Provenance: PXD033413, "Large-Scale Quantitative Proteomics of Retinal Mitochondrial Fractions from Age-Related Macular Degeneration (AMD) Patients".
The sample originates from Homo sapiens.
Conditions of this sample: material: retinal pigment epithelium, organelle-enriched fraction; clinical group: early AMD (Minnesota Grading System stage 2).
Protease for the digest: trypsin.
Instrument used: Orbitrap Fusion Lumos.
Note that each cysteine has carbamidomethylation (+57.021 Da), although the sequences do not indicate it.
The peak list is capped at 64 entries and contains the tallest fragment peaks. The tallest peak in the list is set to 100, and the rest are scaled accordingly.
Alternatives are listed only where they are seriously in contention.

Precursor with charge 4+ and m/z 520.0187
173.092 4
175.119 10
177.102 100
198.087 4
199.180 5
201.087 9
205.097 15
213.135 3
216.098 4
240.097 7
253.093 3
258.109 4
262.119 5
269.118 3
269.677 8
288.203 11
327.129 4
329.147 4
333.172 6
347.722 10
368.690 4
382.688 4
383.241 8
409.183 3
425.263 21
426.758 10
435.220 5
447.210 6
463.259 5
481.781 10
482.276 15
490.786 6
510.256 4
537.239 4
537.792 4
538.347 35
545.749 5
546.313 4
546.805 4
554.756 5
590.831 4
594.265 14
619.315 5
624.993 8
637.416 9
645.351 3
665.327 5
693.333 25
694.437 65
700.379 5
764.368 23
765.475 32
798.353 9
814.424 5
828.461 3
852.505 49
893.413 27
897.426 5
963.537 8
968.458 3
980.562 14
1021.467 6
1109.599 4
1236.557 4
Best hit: GFGVDHGQVAEQSAGVLHLR, probability 99%
Molecular formula: C90H141N29O28
Precursor error: -2.1 ppm
Cleavages seen: 14 of 19
From protein: Malonyl-CoA decarboxylase, mitochondrial (MLYCD, O95822)
Location: 94-113
Taxon: Homo sapiens
Neutral mass: 2076.046 Da
Assignments:
| m/z | ion |
|---|---|
| 173.092 | internal AE-CO |
| 175.119 | y_1 |
| 177.102 | a_2 |
| 198.087 | internal QS-H2O |
| 201.087 | internal AE |
| 205.097 | b_2 |
| 213.135 | y_3^2 |
| 216.098 | internal QS |
| 240.097 | internal EQ-H2O |
| 253.093 | internal DH |
| 258.109 | internal EQ |
| 262.119 | b_3 |
| 269.677 | y_4^2 |
| 288.203 | y_2 |
| 329.147 | internal AEQ |
| 347.722 | y_6^2 |
| 383.241 | y_7^2 |
| 409.183 | internal GVDH |
| 425.263 | y_3 |
| 426.758 | y_8^2 |
| 481.781 | y_9-H2O^2 |
| 482.276 | y_9-NH3^2 |
| 490.786 | y_9^2 |
| 538.347 | y_4 |
| 590.831 | y_11^2 |
| 624.993 | y_18^3 |
| 637.416 | y_5 |
| 694.437 | y_6 |
| 765.475 | y_7 |
| 798.353 | b_8 |
| 852.505 | y_8 |
| 897.426 | b_9 |
| 963.537 | y_9-NH3 |
| 968.458 | b_10 |
| 980.562 | y_9 |
| 1109.599 | y_10 |